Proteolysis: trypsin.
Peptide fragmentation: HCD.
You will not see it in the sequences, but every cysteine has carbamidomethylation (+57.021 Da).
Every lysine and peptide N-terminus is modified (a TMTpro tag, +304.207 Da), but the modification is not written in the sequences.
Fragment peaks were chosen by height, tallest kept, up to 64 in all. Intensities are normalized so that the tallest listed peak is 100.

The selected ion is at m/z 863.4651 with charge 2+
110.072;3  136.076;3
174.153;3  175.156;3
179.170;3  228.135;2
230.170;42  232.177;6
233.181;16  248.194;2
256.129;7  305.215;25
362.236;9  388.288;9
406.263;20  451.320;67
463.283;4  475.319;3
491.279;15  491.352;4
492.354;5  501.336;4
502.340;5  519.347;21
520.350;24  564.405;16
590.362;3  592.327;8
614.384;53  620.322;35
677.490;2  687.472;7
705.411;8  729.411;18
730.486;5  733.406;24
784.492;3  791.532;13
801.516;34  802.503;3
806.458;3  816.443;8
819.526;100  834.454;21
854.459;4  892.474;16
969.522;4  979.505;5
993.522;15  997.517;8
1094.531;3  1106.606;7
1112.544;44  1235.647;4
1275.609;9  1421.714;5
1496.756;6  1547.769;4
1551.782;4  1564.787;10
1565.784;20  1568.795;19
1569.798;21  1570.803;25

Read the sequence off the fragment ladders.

Precursor at m/z 863.4651 and 2+, hence neutral mass 1724.916 Da.

Starting from water plus a proton (19.018), the y series reads from the C-terminus:
y1 451.320: +432.302 = K(+304.21)
y2 614.384: +163.064 = Y
y3 729.411: +115.027 = D
y4 892.474: +163.063 = Y
y5 993.522: +101.048 = T
y6 1106.606: +113.084 = L/I
y7 1235.647: +129.041 = E
Gap from the last y ion to MH+: 490.28 = perhaps W, or A + D, or E + G, after taking off the terminal +304.21 (order unknown)

b ladder, read from the N-terminal end, beginning with a proton (1.007):
b1 362.236: +361.229 = G with the terminal +304.21
b2 491.279: +129.043 = E
b3 620.322: +129.043 = E
b4 733.406: +113.084 = L/I
b5 834.454: +101.048 = T
b6 997.517: +163.063 = Y
b7 1112.544: +115.027 = D
b8 1275.609: +163.065 = Y
From the final b ion to the whole peptide (MH+ minus water): 432.30 = K(+304.21)

Matched to GEELTYDYK, 1724.912 Da calc. Caveat: nothing in these steps tells L from I.

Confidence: almost certain, 99%
Matched peaks:
* 136.076 = immonium Y
* 305.215 = whole tag
* 362.236 = b1
* 451.320 = y1
* 463.283 = a2
* 491.279 = b2
* 592.327 = a3
* 614.384 = y2
* 620.322 = b3
* 705.411 = a4
* 729.411 = y3
* 733.406 = b4
* 806.458 = a5
* 816.443 = b5-H2O
* 834.454 = b5
* 854.459 = precursor-H2O++
* 892.474 = y4
* 969.522 = a6
* 979.505 = b6-H2O
* 993.522 = y5
* 997.517 = b6
* 1094.531 = b7-H2O
* 1106.606 = y6
* 1112.544 = b7
* 1235.647 = y7
* 1275.609 = b8